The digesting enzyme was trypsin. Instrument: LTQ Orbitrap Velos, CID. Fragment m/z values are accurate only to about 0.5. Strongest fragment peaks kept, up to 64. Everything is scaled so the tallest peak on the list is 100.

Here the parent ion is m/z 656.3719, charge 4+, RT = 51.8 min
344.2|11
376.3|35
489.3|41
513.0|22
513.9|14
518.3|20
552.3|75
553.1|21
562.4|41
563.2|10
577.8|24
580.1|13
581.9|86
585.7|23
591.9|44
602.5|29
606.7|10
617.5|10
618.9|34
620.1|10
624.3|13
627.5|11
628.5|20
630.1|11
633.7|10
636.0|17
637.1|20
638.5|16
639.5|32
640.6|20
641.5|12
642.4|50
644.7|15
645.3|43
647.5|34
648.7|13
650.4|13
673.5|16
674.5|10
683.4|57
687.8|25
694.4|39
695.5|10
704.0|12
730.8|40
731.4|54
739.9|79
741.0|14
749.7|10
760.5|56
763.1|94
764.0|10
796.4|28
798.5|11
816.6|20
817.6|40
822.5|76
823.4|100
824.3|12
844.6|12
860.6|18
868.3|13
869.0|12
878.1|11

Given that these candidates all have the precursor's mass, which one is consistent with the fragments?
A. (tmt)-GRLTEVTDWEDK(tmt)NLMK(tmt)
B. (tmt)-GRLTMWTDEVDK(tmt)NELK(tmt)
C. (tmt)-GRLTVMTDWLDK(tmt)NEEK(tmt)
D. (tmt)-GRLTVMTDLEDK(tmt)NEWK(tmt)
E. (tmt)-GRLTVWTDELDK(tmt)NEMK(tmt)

(D)
Matched b and y ions per candidate: 6 for A, 5 for B, 8 for C, 15 for D and 6 for E.

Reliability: very high, 99%
Annotated peaks: 552.3 is b8^2+ | 760.5 is y8^2+ | 562.4 is y2 | 730.8 is b11^2+ | 376.3 is y1 | 639.5 is y6^2+ or b4-H2O | 673.5 is b10^2+ or y3-H2O | 563.2 is y2 isotope